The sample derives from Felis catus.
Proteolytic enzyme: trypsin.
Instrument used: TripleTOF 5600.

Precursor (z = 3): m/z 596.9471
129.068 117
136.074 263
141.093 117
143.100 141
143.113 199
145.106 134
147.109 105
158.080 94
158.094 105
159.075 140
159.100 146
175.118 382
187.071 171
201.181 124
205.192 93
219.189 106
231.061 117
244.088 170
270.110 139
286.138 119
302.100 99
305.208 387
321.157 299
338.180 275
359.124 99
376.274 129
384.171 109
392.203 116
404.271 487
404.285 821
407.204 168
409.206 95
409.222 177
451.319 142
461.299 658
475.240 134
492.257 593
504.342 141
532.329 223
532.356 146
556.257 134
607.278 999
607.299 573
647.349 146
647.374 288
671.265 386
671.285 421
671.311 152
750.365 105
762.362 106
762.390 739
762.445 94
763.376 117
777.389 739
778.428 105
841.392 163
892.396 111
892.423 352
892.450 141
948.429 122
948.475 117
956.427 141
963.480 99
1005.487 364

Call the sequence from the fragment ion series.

The precursor ion at m/z 596.9471 carries charge 3+, so its neutral mass is 1787.819 Da.

The y ladder begins at 19.018 (water plus a proton) and is read from the C-terminus:
y1 175.118: +156.100 = R
y2 338.180: +163.062 = Y
y3 409.222: +71.042 = A
y4 556.257: +147.035 = M(+15.99)
y5 671.285: +115.028 = D
y7 841.392: +170.107 = a gap (could be A + V, or G + L/I, in either order)
y8 956.427: +115.035 = D
Step from the last y ion to MH+: 832.40 = a gap, left open

We read the b series from the N-terminus, starting from a proton (1.007):
b1 404.285: +403.278 = V with the terminal +304.21
b2 461.299: +57.014 = G
b ion 647.374: +186.075 = a gap (could be W, or A + D, or E + G, in either order)
b ion 762.390: +115.016 = D
b ion 1005.487: +243.097 = a gap (could be D + Q, or E + N, or G + W, in either order)

b 762.390 plus y 956.427 differs from the neutral mass plus two protons by 71.02 = A
b 1005.487 plus y 841.392 differs from the neutral mass plus two protons by 57.04 = G
b 1005.487 plus y 671.285 differs from the neutral mass plus two protons by 113.06 = L/I

That gives (+304.21)-VG[186.075 Da]DADGLDM(+15.99)AYR; these steps do not settle the rest. I and L are not distinguished.

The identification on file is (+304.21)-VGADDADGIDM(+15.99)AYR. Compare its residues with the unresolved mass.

186.075 Da is AD, whose residues add up to 186.064.
Peptide mass: 1787.830 Da (calculated).

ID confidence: very strong
Matched peaks:
175.12 y(1)
338.18 y(2)
409.22 y(3)
556.26 y(4)
671.29 y(5)
841.39 y(7)
956.43 y(8)
404.29 b(1)
461.30 b(2)
647.37 b(4)
762.39 b(5)
948.48 b(7)
1005.49 b(8)
158.09 y(1)-NH3
321.16 y(2)-NH3
392.20 y(3)-NH3
492.26 y(4)-CH4SO
384.17 y(6)-NH3 2+
777.39 y(7)-CH4SO
892.42 y(8)-CH4SO
504.34 a(3)
302.10 internal ADD
359.12 internal GADD
136.07 immonium Y